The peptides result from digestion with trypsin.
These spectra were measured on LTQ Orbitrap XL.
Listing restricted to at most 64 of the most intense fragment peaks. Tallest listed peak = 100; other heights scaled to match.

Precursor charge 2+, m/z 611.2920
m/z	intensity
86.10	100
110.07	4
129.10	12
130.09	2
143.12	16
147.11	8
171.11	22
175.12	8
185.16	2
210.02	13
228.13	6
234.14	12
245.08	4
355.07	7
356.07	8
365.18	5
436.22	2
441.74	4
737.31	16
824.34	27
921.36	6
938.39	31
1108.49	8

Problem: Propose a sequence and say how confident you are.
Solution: LGLNSGDEAMSK - high

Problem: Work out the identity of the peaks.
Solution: L/I immonium 86.10, y1-H2O 129.10, y1-NH3 130.09, a2 143.12, y1 147.11, b2 171.11, internal LN 228.13, y2 234.14, internal DE 245.08, y3 365.18, y4 436.22, y7 737.31, y8 824.34, y9-NH3 921.36, y9 938.39, y11 1108.49

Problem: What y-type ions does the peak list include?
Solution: y1, y2, y3, y4, y7, y8, y9 and y11.

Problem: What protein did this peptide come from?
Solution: Chemotaxis protein CheA (cheA, Q88EW4), residues 390 to 401.

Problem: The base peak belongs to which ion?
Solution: At m/z 86.10: L/I immonium, corresponding to the immonium ion of leucine or isoleucine.